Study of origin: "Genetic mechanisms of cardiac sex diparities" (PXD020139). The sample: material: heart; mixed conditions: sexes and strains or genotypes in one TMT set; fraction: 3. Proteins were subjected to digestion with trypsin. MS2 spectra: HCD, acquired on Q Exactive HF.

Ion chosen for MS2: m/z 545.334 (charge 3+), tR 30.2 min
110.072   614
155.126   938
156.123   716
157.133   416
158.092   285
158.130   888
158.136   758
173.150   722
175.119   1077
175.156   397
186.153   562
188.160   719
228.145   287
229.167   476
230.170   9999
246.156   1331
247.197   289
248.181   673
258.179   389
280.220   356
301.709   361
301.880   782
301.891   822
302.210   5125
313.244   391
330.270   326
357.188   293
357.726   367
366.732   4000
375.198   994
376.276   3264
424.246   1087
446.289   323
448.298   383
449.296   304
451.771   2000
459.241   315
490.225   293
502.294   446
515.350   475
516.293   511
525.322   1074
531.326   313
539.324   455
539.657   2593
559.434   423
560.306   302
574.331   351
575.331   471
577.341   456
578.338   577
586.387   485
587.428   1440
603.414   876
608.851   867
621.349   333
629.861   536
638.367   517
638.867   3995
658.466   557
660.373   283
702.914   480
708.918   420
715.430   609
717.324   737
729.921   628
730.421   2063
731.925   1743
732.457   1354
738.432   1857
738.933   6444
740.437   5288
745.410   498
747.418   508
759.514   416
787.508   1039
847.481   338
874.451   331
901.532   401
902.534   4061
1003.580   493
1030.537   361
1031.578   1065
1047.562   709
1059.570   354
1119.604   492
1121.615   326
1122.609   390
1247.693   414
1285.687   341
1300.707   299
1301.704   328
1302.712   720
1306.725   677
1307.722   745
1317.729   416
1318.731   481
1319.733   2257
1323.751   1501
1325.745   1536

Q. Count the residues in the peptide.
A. Residues: 8.

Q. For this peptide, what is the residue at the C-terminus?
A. That is lysine (K).

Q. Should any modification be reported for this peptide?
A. Yes, the peptide is modified: a TMT 6/10/11-plex tag on the N-terminus, a TMT 6/10/11-plex tag on K1 and a TMT 6/10/11-plex tag on K8.

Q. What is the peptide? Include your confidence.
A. (tmt)-K(tmt)AEDEARK(tmt) - very strong

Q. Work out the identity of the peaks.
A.
y1: 376.276
y3: 603.414
y3^2: 302.210
y4: 732.457
y4^2: 366.732
y5: 847.481
y5^2: 424.246
y7: 1047.562
b1: 587.428
b2: 658.466
b3: 787.508
b4: 902.534
b4^2: 451.771
b5: 1031.578
b5^2: 516.293
b7^2: 629.861
y2-NH3: 515.350
y2-NH3^2: 258.179
y3-NH3: 586.387
y4-NH3: 715.430
y4-H2O^2: 357.726
y7-NH3: 1030.537
b7-NH3^2: 621.349
a1: 559.434
a3: 759.514
a5: 1003.580
parent-H2O^3: 539.324
parent-NH3^3: 539.657
int EAR: 357.188
intact tag: 230.170

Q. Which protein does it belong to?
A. Troponin T, cardiac muscle (Tnnt2, P50752), residues 180 to 187.

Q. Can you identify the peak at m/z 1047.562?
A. The peak at m/z 1047.562 is assigned to y7, which represents the last 7 residues (AEDEARK), charge 1+.